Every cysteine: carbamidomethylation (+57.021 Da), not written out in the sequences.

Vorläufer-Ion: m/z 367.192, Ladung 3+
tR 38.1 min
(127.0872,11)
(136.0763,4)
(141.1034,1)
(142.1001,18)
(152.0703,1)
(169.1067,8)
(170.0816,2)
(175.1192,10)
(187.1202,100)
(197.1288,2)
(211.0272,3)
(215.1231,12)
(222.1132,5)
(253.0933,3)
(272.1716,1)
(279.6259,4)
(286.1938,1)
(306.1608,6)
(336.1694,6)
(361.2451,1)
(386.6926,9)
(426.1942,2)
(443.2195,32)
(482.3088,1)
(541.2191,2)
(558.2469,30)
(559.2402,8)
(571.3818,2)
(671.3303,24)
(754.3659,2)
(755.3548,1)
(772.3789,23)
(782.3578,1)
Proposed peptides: {"DVITIDHMR": "99%"}
Mods: none
Chemical formula: C46H78N14O15S
Matched intensity: 47%
Source protein: Adenosylhomocysteinase (ahcY, Q57AG3)
Matched peaks: 175.1192 = y1; 222.1132 = y3²⁺; 253.0933 = int. DH; 279.6259 = y4²⁺; 306.1608 = y2; 336.1694 = y5²⁺; 386.6926 = y6²⁺; 426.1942 = y3-NH3; 443.2195 = y3; 541.2191 = y4-NH3; 558.2469 = y4; 671.3303 = y5; 754.3659 = y6-H2O; 755.3548 = y6-NH3; 772.3789 = y6

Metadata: Source organism: Brucella abortus. Recorded for this sample: strain: 104-M; material: cells. Enzymatic digestion was performed using trypsin. The mass spectrometer used for acquisition was Q Exactive.